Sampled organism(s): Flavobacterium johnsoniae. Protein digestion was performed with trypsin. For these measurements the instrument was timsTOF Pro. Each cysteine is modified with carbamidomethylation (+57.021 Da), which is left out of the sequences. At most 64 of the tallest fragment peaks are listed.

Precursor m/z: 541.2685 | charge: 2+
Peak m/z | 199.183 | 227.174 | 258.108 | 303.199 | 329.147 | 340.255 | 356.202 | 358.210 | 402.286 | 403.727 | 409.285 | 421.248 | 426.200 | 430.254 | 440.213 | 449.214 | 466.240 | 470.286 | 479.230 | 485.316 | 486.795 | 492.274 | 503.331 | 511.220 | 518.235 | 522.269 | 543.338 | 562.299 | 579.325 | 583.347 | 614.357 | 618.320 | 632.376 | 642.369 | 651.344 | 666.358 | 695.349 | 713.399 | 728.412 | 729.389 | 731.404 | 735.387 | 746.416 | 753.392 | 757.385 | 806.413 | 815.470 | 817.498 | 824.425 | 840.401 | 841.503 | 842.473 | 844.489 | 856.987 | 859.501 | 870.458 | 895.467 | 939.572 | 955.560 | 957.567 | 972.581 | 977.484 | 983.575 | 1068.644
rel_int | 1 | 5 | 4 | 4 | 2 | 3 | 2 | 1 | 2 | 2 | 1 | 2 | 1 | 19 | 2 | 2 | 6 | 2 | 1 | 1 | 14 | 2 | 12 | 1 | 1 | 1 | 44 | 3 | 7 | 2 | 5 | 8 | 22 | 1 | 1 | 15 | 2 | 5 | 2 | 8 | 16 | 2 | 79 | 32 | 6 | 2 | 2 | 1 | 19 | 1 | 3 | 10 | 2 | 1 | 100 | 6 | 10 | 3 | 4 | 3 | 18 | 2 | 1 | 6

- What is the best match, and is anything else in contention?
  DAAASSIYGAR (confidence 99%)

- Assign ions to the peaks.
  466.240 y4, 579.325 y5, 666.358 y6, 753.392 y7, 824.425 y8, 895.467 y9, 258.108 b3, 329.147 b4, 449.214 y4-NH3, 562.299 y5-NH3, 735.387 y7-H2O, 806.413 y8-H2O

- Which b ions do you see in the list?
  b3 and b4.